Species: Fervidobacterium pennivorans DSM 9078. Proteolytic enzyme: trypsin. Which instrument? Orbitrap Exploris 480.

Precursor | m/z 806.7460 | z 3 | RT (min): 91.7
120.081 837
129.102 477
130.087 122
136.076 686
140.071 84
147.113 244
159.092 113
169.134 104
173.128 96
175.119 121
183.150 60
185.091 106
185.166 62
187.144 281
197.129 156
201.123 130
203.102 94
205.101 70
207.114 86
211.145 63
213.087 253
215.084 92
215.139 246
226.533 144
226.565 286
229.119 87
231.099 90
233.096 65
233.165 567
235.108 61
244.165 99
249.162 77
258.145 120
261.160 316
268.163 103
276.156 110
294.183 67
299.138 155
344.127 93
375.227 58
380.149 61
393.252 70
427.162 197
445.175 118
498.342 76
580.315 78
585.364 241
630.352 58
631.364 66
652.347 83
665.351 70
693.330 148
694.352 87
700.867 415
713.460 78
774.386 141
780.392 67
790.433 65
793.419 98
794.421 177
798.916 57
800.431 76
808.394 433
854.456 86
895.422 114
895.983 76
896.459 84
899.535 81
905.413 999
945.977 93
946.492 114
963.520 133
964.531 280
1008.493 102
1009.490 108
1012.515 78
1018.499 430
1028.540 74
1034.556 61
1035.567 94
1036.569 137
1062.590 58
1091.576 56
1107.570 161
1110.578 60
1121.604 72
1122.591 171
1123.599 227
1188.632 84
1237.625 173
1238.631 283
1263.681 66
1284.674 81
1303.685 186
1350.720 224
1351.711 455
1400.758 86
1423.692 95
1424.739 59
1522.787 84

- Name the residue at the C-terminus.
  That is lysine (K).

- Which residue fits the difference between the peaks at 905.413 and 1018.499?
  Observed difference: 113.086. Matching residue: leucine or isoleucine (L/I). Residue mass: 113.084.

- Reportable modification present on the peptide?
  No, none.

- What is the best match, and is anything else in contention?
  RYFPEPDIPPVVLDDEFIEK
Confidence: almost certain

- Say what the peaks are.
  905.413 -> b7; 120.081 -> Imm-F; 136.076 -> Imm-Y; 129.102 -> y1-H2O; 1018.499 -> b8; 700.867 -> y12²⁺; 147.113 -> y1; 1303.685 -> y11; 1107.570 -> y9; 693.330 -> b5; 130.087 -> y1-NH3; 258.145 -> y2-H2O; 895.422 -> y7; 276.156 -> y2; 1009.490 -> y8+i; 1008.493 -> y8; 1400.758 -> y12; 854.456 -> y15-H2O²⁺; 1188.632 -> y10-H2O; 652.347 -> y11²⁺; 393.252 -> PPVV internal; 665.351 -> y5; 780.392 -> y6; 294.183 -> PPV internal

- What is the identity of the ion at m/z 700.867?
  Assignment for m/z 700.867: y12²⁺, i.e. the last 12 residues (PPVVLDDEFIEK), charge 2+.

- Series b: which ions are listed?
  b5, b7 and b8.

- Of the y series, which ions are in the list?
  y1, y2, y5, y6, y7, y8, y9, y11 and y12.